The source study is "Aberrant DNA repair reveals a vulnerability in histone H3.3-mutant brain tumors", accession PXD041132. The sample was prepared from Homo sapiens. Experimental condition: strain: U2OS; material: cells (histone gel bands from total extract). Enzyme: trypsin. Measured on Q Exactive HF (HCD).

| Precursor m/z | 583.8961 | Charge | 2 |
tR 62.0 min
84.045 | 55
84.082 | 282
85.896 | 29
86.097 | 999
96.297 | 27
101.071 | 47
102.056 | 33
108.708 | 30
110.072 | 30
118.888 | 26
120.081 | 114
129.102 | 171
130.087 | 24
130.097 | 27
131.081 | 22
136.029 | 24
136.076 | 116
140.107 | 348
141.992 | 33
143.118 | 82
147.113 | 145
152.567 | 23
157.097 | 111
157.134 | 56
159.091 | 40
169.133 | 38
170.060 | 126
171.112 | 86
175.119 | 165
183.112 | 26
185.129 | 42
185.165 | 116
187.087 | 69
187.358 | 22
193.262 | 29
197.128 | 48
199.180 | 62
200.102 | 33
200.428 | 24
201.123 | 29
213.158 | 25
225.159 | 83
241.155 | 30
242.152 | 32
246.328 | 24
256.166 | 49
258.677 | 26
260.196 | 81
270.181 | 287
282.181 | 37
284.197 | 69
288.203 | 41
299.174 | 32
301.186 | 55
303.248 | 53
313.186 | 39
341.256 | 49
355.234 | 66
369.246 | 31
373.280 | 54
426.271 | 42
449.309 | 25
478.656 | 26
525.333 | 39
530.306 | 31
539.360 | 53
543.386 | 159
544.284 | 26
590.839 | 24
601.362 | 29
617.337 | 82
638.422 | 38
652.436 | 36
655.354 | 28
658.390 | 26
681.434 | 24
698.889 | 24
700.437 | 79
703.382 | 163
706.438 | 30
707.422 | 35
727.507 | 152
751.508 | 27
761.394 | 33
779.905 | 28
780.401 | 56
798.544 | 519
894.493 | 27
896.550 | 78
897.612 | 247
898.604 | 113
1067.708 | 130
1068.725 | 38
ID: VGLVAK(+56.03)GLLLK
P(correct): 90%
Also possible: none in contention
Theoretical neutral mass: 1165.7798 Da | Mass error: -1.9 ppm | Explained intensity: 55% | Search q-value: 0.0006 | Source protein: Interleukin enhancer-binding factor 3 (ILF3, Q12906) | Protein positions: 95-105 | Species: Homo sapiens | Neutral mass: 1165.778 Da | Order not shown by the fragments: none
Assignments:
ion	m/z
y1+	147.113
y2+	260.196
y3+	373.280
y5+	543.386
y6+	727.507
y7+	798.544
y8+	897.612
y8++	449.309
y10+	1067.708
b2+	157.097
b3+	270.181
b4+	369.246
b7+	681.434
y1-NH3+	130.087
a2+	129.102
a4+	341.256
internal-GL-CO	143.118
internal-GL	171.112
internal-LV-CO	185.165
internal-LV	213.158
internal-K(+56.03)G	242.152
internal-AK(+56.03)	256.166
internal-LVA	284.197
internal-AK(+56.03)G	313.186
internal-VAK(+56.03)	355.234
internal-AK(+56.03)GL	426.271
immonium K-NH3	84.082
immonium L/I	86.097